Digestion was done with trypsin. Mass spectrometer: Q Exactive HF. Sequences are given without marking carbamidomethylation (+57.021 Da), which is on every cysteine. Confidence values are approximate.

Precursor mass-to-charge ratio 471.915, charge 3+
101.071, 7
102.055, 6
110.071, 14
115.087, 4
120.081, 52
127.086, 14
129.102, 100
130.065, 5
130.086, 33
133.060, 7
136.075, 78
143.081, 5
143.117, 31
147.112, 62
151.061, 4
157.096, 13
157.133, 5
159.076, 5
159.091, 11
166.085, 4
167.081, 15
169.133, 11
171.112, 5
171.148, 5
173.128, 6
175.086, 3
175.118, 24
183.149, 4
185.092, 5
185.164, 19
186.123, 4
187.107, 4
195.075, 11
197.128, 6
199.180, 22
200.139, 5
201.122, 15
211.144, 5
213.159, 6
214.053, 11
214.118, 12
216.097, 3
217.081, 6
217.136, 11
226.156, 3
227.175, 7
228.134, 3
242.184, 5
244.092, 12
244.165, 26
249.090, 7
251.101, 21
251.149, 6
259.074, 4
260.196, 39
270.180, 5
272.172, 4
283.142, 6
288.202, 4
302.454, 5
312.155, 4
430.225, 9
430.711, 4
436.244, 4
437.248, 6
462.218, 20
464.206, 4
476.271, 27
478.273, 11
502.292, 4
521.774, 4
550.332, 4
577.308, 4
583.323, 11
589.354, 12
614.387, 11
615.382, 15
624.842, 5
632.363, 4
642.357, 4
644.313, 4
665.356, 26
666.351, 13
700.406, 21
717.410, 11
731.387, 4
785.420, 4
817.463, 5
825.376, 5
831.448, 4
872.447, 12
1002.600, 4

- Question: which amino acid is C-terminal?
  Lysine, symbol K.

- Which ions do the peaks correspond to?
  102.055: imm(E), 129.102: y(1)-H2O+, 130.086: y(1)-NH3+, 136.075: imm(Y), 147.112: y(1)+, 185.092: b(2)-CH4SO+, 242.184: y(2)-H2O+, 249.090: b(2)+, 260.196: y(2)+, 476.271: y(4)+, 583.323: y(10)++, 589.354: y(5)+, 817.463: y(7)+, 825.376: b(7)+

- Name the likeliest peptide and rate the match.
  TM(+15.99)YGKDLISELK (near certain)

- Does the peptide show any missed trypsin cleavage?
  Uncut after K5; total 1.

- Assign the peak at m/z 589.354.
  m/z 589.354, ion y(5)+, the last 5 residues (ISELK), charge 1+.

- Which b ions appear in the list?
  b2 and b7.